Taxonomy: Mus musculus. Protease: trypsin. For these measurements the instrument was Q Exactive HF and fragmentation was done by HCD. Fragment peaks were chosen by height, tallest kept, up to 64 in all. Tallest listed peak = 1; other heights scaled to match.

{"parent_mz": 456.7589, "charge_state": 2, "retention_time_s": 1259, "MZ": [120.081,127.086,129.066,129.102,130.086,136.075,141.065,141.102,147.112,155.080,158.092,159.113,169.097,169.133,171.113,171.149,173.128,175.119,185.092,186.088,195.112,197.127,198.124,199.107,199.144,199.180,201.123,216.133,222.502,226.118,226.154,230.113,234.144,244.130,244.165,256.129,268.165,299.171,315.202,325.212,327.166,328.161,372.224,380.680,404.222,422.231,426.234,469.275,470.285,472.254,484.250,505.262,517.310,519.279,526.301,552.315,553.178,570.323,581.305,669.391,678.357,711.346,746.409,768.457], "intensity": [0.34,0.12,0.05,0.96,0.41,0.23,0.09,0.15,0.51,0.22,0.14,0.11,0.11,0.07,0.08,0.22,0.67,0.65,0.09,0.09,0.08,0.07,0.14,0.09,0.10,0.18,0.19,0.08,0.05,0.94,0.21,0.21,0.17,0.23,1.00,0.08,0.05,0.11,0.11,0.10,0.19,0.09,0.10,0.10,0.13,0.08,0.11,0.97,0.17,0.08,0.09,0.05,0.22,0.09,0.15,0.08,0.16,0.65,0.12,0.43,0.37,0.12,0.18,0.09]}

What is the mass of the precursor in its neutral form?
With 1.00728 as the proton mass, (m/z − 1.00728) × 2 = 911.503 Da.

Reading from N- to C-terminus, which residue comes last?
K = lysine.

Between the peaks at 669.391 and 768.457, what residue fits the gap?
For a gap of 99.066, the match is valine (V), with residue mass 99.068.

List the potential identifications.
* GSVVTPGAPK - very high

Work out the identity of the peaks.
y1 +K 147.112, y2 +P 244.165, y3 +A 315.202, y4 +G 372.224, y5 +P 469.275, y6 +T 570.323, y7 +V 669.391, y8 +V 768.457, b3 +GSV 244.130, y1-H2O 129.102, y1-NH3 130.086, y2-H2O 226.154, y6-H2O 552.315, b3-H2O 226.118, b5-H2O 426.234, a3 216.133, TPG internal 256.129, TPGA internal 327.166